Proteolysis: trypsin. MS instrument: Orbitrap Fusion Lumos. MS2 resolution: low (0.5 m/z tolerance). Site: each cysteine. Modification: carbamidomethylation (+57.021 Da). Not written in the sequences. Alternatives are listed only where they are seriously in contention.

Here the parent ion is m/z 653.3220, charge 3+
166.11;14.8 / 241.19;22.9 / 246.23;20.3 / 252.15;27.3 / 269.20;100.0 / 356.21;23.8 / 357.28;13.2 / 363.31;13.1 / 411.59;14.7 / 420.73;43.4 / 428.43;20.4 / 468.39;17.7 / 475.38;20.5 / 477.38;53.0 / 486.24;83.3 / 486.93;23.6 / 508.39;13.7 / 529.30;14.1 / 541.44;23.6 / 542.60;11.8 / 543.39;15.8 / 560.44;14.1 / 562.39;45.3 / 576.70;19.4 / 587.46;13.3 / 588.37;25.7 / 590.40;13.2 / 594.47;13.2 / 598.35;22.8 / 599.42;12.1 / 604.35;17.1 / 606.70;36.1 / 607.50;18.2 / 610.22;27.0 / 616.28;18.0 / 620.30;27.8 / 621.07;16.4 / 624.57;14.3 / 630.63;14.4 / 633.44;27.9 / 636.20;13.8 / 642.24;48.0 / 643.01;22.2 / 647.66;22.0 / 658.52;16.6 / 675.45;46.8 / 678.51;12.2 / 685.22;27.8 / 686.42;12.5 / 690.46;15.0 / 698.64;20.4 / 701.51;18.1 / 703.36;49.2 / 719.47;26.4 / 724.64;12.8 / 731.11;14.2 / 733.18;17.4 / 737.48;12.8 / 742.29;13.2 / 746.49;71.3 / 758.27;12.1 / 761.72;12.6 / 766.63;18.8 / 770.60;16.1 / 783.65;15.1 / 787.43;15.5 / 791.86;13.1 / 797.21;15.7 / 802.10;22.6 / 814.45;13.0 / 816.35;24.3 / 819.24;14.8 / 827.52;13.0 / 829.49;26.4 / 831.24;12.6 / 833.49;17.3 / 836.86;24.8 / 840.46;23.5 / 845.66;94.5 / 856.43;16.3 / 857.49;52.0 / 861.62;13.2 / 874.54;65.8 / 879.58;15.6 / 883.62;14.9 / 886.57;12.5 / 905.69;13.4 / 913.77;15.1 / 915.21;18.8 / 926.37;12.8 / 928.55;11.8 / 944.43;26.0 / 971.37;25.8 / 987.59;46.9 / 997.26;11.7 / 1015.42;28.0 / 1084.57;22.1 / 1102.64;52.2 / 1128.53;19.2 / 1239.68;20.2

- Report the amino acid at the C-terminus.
  Lysine, written K.

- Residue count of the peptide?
  A total of 17 residues.

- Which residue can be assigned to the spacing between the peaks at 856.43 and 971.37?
  The spacing of 114.94 matches aspartate (D), whose residue mass is 115.03.

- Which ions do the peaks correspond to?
  241.19: a2, 246.23: y2, 269.20: b2, 356.21: b3, 475.38: y4, 477.38: b8-H2O(2+), 486.24: b8(2+), 562.39: y5, 606.70: b10(2+), 620.30: y11(2+), 642.24: b11(2+), 647.66: parent-H2O(3+), 675.45: y6, 742.29: b13(2+), 746.49: y7, 766.63: y13(2+), 802.10: y14(2+), 845.66: y15(2+), 856.43: b7, 874.54: y8, 971.37: b8, 987.59: y9, 1084.57: b9, 1102.64: y10, 1239.68: y11

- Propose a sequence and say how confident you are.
  MHSAYEHDIQALSTQVK 99%

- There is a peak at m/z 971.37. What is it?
  Assignment for m/z 971.37: b8, i.e. the first 8 residues (MHSAYEHD), charge 1+.

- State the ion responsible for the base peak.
  The ion observed at m/z 269.20 is b2. It represents the first 2 residues (MH), charge 1+.

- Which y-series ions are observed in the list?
  y2, y4, y5, y6, y7, y8, y9, y10, y11, y13, y14 and y15.

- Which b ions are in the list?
  b2, b3, b7, b8, b9, b10, b11 and b13.